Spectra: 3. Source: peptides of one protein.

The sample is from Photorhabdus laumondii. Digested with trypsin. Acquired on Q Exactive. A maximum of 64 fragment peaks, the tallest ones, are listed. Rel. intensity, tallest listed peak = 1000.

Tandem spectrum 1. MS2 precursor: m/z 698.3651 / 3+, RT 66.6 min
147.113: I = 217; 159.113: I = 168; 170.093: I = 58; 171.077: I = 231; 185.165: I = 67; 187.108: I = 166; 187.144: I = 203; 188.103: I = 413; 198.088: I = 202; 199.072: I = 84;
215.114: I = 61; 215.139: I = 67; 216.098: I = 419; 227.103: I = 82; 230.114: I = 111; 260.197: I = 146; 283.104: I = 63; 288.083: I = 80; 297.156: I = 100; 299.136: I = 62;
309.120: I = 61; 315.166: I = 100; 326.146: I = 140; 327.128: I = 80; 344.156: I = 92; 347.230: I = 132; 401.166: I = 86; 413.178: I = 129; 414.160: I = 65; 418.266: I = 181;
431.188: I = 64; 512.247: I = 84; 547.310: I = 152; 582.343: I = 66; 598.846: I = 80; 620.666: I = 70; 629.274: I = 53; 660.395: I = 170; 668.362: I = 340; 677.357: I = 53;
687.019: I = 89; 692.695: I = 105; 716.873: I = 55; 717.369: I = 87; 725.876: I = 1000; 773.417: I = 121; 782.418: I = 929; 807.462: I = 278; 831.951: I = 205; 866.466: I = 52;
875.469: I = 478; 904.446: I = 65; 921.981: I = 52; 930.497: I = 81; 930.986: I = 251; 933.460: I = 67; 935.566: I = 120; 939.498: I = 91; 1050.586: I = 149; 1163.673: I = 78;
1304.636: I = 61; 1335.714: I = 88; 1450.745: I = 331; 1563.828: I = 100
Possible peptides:
1. NTQSVLDGDLDKFIEASLK (very high)
What each peak is:
* 147.113 = y1 +K
* 260.197 = y2 +L
* 347.230 = y3 +S
* 418.266 = y4 +A
* 547.310 = y5 +E
* 660.395 = y6 +I
* 807.462 = y7 +F
* 935.566 = y8 +K
* 1050.586 = y9 +D
* 1163.673 = y10 +L
* 582.343 = y10(2+)
* 1335.714 = y12 +GD
* 668.362 = y12(2+)
* 1450.745 = y13 +D
* 725.876 = y13(2+)
* 1563.828 = y14 +L
* 782.418 = y14(2+)
* 831.951 = y15(2+) +V
* 875.469 = y16(2+) +S
* 939.498 = y17(2+) +Q
* 216.098 = b2 +NT
* 344.156 = b3 +Q
* 431.188 = b4 +S
* 716.873 = y13-H2O(2+)
* 773.417 = y14-H2O(2+)
* 866.466 = y16-H2O(2+)
* 930.497 = y17-H2O(2+)
* 930.986 = y17-NH3(2+)
* 198.088 = b2-H2O
* 199.072 = b2-NH3
* 326.146 = b3-H2O
* 327.128 = b3-NH3
* 413.178 = b4-H2O
* 414.160 = b4-NH3
* 512.247 = b5-H2O
* 188.103 = a2
* 692.695 = precursor-NH3(3+)
* 159.113 = internal-SV-CO
* 187.108 = internal-SV
* 230.114 = internal-TQ
* 288.083 = internal-DGD
* 297.156 = internal-QSV-H2O
* 315.166 = internal-QSV
* 401.166 = internal-LDGD
* 717.369 = y13-H2O(2+)+i

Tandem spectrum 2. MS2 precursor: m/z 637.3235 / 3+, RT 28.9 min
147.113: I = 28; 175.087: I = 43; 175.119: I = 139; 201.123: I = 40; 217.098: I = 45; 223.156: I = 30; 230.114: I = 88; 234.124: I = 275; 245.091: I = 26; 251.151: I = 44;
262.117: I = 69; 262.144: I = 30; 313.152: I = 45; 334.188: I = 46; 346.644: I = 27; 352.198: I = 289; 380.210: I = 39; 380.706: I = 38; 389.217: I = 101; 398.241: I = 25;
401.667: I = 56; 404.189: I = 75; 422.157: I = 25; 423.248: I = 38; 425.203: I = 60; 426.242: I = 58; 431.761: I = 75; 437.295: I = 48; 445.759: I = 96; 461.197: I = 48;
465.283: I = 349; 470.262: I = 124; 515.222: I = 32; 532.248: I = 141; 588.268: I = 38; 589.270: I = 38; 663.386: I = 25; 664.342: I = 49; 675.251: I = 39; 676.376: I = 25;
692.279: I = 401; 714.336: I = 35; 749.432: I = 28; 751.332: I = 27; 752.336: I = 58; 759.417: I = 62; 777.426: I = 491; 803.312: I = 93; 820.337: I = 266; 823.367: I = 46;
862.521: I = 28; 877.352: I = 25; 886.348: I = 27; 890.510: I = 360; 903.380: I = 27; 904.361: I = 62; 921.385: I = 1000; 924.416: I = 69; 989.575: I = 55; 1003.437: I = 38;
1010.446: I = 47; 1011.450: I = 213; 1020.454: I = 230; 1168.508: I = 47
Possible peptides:
1. ITHIPTNIVTQC(+57.02)QNDR (very high)
What each peak is:
* 175.119 = y1 +R
* 404.189 = y3 +ND
* 532.248 = y4 +Q
* 692.279 = y5 +C(+57.02)
* 346.644 = y5(2+)
* 820.337 = y6 +Q
* 921.385 = y7 +T
* 461.197 = y7(2+)
* 1020.454 = y8 +V
* 352.198 = b3 +ITH
* 465.283 = b4 +I
* 663.386 = b6 +PT
* 777.426 = b7 +N
* 389.217 = b7(2+)
* 890.510 = b8 +I
* 445.759 = b8(2+)
* 989.575 = b9 +V
* 515.222 = y4-NH3
* 675.251 = y5-NH3
* 803.312 = y6-NH3
* 401.667 = y6-H2O(2+)
* 903.380 = y7-H2O
* 904.361 = y7-NH3
* 1003.437 = y8-NH3
* 714.336 = y12-H2O(2+)
* 334.188 = b3-H2O
* 759.417 = b7-H2O
* 380.210 = b7-H2O(2+)
* 380.706 = b7-NH3(2+)
* 437.295 = a4
* 749.432 = a7
* 862.521 = a8
* 201.123 = internal-VT
* 223.156 = internal-HI-CO
* 230.114 = internal-TQ
* 251.151 = internal-HI
* 313.152 = internal-PTN
* 426.242 = internal-IPTN
Likely co-fragmented peptide: NFSTAYYYDK, charge 2, m/z 636.28; its peaks: y1 147.113, b2 262.117, y2 262.144, y3 425.203, y4 588.268, y5 751.332, y8 1010.446

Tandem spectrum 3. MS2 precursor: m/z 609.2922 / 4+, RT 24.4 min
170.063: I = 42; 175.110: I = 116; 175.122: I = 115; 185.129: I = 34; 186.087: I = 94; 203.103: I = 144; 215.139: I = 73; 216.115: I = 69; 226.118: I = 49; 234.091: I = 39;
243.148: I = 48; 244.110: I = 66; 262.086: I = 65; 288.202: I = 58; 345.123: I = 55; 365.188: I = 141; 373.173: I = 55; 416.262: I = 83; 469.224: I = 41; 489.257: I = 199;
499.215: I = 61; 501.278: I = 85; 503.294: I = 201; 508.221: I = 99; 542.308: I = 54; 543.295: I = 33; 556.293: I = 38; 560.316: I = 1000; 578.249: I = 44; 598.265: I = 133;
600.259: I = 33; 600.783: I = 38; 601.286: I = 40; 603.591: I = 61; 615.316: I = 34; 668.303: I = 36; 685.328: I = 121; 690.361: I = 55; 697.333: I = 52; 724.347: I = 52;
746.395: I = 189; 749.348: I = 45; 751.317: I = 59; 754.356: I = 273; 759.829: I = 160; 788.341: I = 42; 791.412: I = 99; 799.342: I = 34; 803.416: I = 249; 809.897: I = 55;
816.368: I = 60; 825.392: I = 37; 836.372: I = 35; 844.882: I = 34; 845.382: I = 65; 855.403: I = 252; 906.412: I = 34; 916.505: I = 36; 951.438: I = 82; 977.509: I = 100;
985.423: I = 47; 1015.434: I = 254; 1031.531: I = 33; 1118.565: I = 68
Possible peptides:
1. NANKQEMEENKSDIGWGSQIR (very high)
What each peak is:
* 175.122 = y1 +R
* 288.202 = y2 +I
* 416.262 = y3 +Q
* 503.294 = y4 +S
* 560.316 = y5 +G
* 746.395 = y6 +W
* 803.416 = y7 +G
* 916.505 = y8 +I
* 1031.531 = y9 +D
* 1118.565 = y10 +S
* 809.897 = y14(2+)
* 186.087 = b2 +NA
* 685.328 = b6
* 816.368 = b7 +M
* 759.829 = b13(2+)
* 844.882 = b15(2+) +IG
* 243.148 = y4-H2O(2+)
* 542.308 = y5-H2O
* 543.295 = y5-NH3
* 365.188 = y6-NH3(2+)
* 615.316 = y11-NH3(2+)
* 668.303 = b6-NH3
* 799.342 = b7-NH3
* 751.317 = b13-NH3(2+)
* 836.372 = b15-NH3(2+)
* 216.115 = internal-GW-CO
* 244.110 = internal-GW
* 373.173 = internal-SDIG
* 845.382 = b15(2+)+i

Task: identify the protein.
Peptide chain release factor 2 (prfB, A0A6L9JKN2).

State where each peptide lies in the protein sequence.
ITHIPTNIVTQCQNDR (263-278), NANKQEMEENKSDIGWGSQIR (304-324), NTQSVLDGDLDKFIEASLK (344-362).

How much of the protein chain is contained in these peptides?
In residues: 56 of 365, or 15%.